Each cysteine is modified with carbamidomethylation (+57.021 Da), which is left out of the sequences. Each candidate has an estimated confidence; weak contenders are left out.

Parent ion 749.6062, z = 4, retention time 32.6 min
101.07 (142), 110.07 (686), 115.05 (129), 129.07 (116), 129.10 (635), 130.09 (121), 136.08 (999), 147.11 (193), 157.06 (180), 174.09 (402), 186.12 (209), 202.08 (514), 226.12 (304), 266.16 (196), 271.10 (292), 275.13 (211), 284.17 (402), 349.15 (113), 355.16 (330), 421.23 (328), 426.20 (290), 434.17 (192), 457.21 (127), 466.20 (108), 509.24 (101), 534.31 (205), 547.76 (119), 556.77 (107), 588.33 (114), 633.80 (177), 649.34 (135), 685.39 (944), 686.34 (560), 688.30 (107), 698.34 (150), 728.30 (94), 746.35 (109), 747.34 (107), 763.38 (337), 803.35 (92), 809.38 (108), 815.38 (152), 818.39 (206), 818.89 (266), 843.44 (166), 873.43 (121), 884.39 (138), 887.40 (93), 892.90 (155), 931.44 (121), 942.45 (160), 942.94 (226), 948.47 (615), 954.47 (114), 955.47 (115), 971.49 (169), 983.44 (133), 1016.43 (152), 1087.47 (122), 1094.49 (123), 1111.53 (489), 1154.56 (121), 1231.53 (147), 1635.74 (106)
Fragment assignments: {"136.08": "Y immonium", "110.07": "H immonium", "129.10": "y1-H2O", "948.47": "y8", "202.08": "b2", "1111.53": "y9", "174.09": "a2", "284.17": "y2", "763.38": "y6", "355.16": "internal PQE", "421.23": "y3", "226.12": "internal PQ", "271.10": "b3-H2O", "426.20": "internal PQEA", "818.89": "y14++ iso1", "942.94": "b19++ iso1", "275.13": "internal HH", "186.12": "internal GK", "818.39": "y14++", "534.31": "y4", "266.16": "y2-H2O", "147.11": "y1", "434.17": "b4-H2O", "942.45": "b19++", "892.90": "b18++", "815.38": "y23+++", "1016.43": "b10", "1231.53": "b13", "101.07": "Q immonium", "884.39": "b9-NH3", "649.34": "y5", "115.05": "internal GG", "1094.49": "y9-NH3", "1087.47": "b11", "130.09": "y1-NH3", "931.44": "y8-NH3", "873.43": "y7-H2O", "547.76": "y9-NH3++", "954.47": "y17++", "349.15": "internal YGQ", "746.35": "y6-NH3", "688.30": "b6", "728.30": "b7-NH3"}
Leading candidate: NSSYVHGGVDASGKPQEAVYGQNDIHHK picked at isotope +1
Confidence in the match: 0.90
Calculated monoisotopic mass: 2993.4016 Da | From protein: Ras GTPase-activating protein-binding protein 2 (G3BP2, Q9UN86) | Residues: 37-64 | Organism: Homo sapiens

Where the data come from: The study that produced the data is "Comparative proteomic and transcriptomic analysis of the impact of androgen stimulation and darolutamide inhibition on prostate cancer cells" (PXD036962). Taxon: Homo sapiens. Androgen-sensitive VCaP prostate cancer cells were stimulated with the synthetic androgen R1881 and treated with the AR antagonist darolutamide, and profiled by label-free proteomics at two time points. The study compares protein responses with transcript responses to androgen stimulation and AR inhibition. Sample conditions: strain: VCaP; material: prostate cancer cell line. Cleaved with trypsin. MS/MS on Q Exactive Plus, fragmentation by HCD.